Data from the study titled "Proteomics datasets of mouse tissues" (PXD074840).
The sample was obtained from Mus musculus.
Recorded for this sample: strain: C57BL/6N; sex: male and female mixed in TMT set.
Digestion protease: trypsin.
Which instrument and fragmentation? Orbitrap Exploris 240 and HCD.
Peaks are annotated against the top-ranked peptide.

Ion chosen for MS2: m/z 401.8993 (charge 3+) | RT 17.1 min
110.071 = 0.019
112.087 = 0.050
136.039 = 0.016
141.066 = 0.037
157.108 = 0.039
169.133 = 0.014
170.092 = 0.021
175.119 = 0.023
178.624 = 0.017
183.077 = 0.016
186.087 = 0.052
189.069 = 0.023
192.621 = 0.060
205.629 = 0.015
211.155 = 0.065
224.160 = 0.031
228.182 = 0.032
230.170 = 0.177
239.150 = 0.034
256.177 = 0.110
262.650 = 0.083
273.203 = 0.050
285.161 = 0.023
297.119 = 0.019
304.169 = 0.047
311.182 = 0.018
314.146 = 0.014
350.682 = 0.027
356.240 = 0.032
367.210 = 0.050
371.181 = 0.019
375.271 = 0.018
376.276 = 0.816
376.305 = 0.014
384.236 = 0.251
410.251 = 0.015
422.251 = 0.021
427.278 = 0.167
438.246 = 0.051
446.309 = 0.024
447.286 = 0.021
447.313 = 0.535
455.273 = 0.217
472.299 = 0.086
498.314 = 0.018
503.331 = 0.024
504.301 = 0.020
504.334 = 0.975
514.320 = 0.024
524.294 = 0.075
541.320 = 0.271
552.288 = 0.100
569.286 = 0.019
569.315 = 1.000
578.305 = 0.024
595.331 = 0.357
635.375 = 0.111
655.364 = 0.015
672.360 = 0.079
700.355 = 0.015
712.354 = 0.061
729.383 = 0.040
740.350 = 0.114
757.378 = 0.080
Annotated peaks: 112.087 is Imm-R-NH3, 186.087 is internal-AN, 189.069 is internal-MG, 192.621 is b3++, 224.160 is y2++, 228.182 is a2, 230.170 is whole tag, 239.150 is b2-NH3, 256.177 is b2, 285.161 is b5++, 314.146 is internal-QAN, 350.682 is b6++, 356.240 is a3, 367.210 is b3-NH3, 376.276 is y1, 384.236 is b3, 427.278 is a4, 438.246 is b4-NH3, 447.313 is y2, 455.273 is b4, 504.334 is y3, 524.294 is y8++, 541.320 is a5, 552.288 is b5-NH3, 569.315 is b5, 635.375 is y4, 672.360 is a6, 700.355 is b6, 729.383 is a7, 740.350 is b7-NH3, 757.378 is b7
Best match: RVQANMGAK(tmt)
Posterior probability: 99%
Alternative assignments: n/a
Modified residues: a TMT 6/10/11-plex tag on K9
Calculated mass: 1202.6757 Da
Precursor mass error: +0.3 ppm
Explained intensity: 81%
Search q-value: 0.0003
Protein: Methylmalonate-semialdehyde/malonate-semialdehyde dehydrogenase [acylating], mitochondrial (Aldh6a1, Q9EQ20)
Position in protein: 279-287
Organism: Mus musculus
Precursor neutral mass: 1202.676 Da